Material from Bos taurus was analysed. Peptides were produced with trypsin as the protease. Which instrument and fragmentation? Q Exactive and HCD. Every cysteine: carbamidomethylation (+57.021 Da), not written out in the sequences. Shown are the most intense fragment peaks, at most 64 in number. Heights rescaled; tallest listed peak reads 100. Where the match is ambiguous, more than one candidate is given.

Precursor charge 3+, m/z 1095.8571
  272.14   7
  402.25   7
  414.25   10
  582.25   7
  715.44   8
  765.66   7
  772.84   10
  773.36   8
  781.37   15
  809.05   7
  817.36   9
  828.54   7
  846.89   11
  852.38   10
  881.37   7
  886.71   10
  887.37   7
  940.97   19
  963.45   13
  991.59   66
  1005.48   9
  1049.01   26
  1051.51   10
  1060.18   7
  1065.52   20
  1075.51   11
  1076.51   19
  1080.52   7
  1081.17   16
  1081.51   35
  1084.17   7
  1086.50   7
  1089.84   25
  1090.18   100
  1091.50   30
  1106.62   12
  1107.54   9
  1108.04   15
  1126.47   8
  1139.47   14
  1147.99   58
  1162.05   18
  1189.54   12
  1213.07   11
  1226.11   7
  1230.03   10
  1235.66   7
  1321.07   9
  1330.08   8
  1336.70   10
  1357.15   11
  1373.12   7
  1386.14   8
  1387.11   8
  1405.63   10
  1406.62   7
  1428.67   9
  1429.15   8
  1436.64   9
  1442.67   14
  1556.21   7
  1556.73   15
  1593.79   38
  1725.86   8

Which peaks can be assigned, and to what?
y3 +LNR: 402.25
y6 +SLI: 715.44
y7 +L: 828.54
y8 +Y: 991.59
y9 +D: 1106.62
y10 +E: 1235.66
y11 +T: 1336.70
y13 +PC: 1593.79
y15(2+) +RM: 940.97
y16(2+) +E: 1005.48
y17(2+) +S: 1049.01
y19(2+) +PE: 1162.05
y20(2+) +K: 1226.11
y23(2+) +CCT: 1436.64
b4: 414.25
b8: 963.45
b10 +PE: 1189.54
b12 +SE: 1405.63
b13(2+) +R: 781.37
b14(2+) +M: 846.89
b19(2+): 1147.99
b23(2+): 1386.14
b24(2+) +I: 1442.67
b26(2+) +LN: 1556.21
y2-NH3: 272.14
y25-NH3(2+): 1556.73
b7-H2O: 817.36
b13-NH3(2+): 772.84
b19-NH3(2+): 1139.47
b22-NH3(2+): 1321.07
parent-H2O(3+): 1089.84
parent-NH3(3+): 1090.18

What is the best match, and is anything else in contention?
VGTRCCTKPESERMPCTEDYLSLILNR, very high